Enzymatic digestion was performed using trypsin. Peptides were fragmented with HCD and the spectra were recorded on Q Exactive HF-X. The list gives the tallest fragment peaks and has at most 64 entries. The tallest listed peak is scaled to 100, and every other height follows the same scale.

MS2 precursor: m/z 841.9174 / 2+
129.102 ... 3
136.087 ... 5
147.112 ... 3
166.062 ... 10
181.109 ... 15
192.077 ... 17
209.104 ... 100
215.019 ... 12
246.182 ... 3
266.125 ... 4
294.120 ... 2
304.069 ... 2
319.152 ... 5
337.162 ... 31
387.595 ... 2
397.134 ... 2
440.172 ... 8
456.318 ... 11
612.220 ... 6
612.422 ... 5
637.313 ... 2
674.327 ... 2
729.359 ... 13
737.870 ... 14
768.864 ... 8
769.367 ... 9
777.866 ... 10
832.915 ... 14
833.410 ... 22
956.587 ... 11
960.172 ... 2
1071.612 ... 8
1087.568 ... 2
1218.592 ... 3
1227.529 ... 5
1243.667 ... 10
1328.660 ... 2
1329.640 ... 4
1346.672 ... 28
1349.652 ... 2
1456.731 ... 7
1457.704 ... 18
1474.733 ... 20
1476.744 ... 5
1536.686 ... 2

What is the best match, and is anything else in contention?
AHQCGDDDKTRPLVK
How sure: firm

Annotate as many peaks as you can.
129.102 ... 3 [y(1)-H2O]
136.087 ... 5 [unknown]
147.112 ... 3 [y(1)]
166.062 ... 10 [unknown]
181.109 ... 15 [a(2)]
192.077 ... 17 [unknown]
209.104 ... 100 [b(2)]
215.019 ... 12 [unknown]
246.182 ... 3 [y(2)]
266.125 ... 4 [int(HQ)]
294.120 ... 2 [unknown]
304.069 ... 2 [unknown]
319.152 ... 5 [b(3)-H2O]
337.162 ... 31 [b(3)]
387.595 ... 2 [unknown]
397.134 ... 2 [unknown]
440.172 ... 8 [b(4)]
456.318 ... 11 [y(4)]
612.220 ... 6 [b(6)]
612.422 ... 5 [y(5)]
637.313 ... 2 [unknown]
674.327 ... 2 [unknown]
729.359 ... 13 [y(13)-NH3²⁺]
737.870 ... 14 [y(13)²⁺]
768.864 ... 8 [b(14)²⁺]
769.367 ... 9 [b(14)²⁺ 13C]
777.866 ... 10 [unknown]
832.915 ... 14 [parent-H2O²⁺]
833.410 ... 22 [parent-NH3²⁺]
956.587 ... 11 [y(8)]
960.172 ... 2 [unknown]
1071.612 ... 8 [y(9)]
1087.568 ... 2 [unknown]
1218.592 ... 3 [unknown]
1227.529 ... 5 [b(11)]
1243.667 ... 10 [y(11)]
1328.660 ... 2 [y(12)-H2O]
1329.640 ... 4 [y(12)-NH3]
1346.672 ... 28 [y(12)]
1349.652 ... 2 [unknown]
1456.731 ... 7 [y(13)-H2O]
1457.704 ... 18 [y(13)-NH3]
1474.733 ... 20 [y(13)]
1476.744 ... 5 [unknown]
1536.686 ... 2 [unknown]